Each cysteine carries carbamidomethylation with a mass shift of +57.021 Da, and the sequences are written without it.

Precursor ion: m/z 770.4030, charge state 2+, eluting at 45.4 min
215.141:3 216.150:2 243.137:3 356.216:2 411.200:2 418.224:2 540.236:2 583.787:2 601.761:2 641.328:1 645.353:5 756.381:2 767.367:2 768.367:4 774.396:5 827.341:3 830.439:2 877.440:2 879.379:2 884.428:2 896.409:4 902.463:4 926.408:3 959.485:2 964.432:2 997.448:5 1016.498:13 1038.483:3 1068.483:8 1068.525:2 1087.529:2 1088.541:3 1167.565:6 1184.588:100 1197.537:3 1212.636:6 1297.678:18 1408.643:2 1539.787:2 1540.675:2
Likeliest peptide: ELLPANQENLEAAK (confident)
PTMs: none | Molecular formula: C66H110N18O24 | Theoretical neutral mass: 1538.7940 Da | Explained intensity: 74% | Order not shown by the fragments: E1-L2, N9-L10, E11-K14
Peaks accounted for: {"215.141": "a2+", "243.137": "b2+", "356.216": "b3+", "411.200": "internal PANQ", "418.224": "y4+", "540.236": "internal PANQE", "583.787": "y11-H2O++", "645.353": "y6+", "756.381": "y7-H2O+", "774.396": "y7+", "877.440": "b8-H2O+", "902.463": "y8+", "1016.498": "y9+", "1087.529": "y10+", "1088.541": "y10+ isotope", "1167.565": "y11-NH3+", "1184.588": "y11+", "1297.678": "y12+", "1539.787": "precursor+"}

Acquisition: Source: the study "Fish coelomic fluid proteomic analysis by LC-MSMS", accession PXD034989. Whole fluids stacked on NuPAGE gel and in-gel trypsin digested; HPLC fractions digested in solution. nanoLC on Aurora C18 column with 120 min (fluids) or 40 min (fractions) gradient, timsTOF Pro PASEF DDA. Digest: trypsin. Tandem mass spectra were obtained on timsTOF Pro.